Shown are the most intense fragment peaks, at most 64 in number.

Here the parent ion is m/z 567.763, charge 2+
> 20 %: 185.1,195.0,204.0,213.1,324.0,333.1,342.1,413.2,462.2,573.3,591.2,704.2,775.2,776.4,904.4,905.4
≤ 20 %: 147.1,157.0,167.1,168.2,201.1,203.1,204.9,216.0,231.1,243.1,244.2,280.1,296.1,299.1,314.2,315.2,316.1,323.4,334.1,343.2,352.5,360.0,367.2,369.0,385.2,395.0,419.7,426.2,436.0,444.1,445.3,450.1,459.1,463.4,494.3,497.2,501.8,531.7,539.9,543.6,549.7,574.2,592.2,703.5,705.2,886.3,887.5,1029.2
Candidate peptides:
* ETEALEEEGK	0.99
PTMs: none
Chemical formula: C46H75N11O22
Protein's organism: Filifactor alocis
Precursor neutral mass: 1133.511 Da
Fragment annotation: 147.1 [y1], 203.1 [a2], 204.0 [y2], 213.1 [b2-H2O], 231.1 [b2], 296.1 [y5^2], 315.2 [y3-H2O], 333.1 [y3], 342.1 [b3-H2O], 360.0 [b3], 413.2 [b4-H2O], 444.1 [y4-H2O], 462.2 [y4], 463.4 [y4 isotope], 591.2 [y5], 592.2 [y5 isotope], 704.2 [y6], 705.2 [y6 isotope], 775.2 [y7], 776.4 [y7 isotope], 886.3 [y8-H2O], 887.5 [y8-H2O isotope], 904.4 [y8], 905.4 [y8 isotope]

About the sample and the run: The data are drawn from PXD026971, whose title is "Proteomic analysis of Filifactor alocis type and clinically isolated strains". The analysed material came from Filifactor alocis. Conditions of this sample: material: cells; medium: fastidious anaerobe agar; time: 3 days; extract: tryptic digest (PreOmics iST). Proteolysis was carried out with trypsin. Measured on Orbitrap Fusion (HCD). MS2 resolution: low (0.5 m/z tolerance).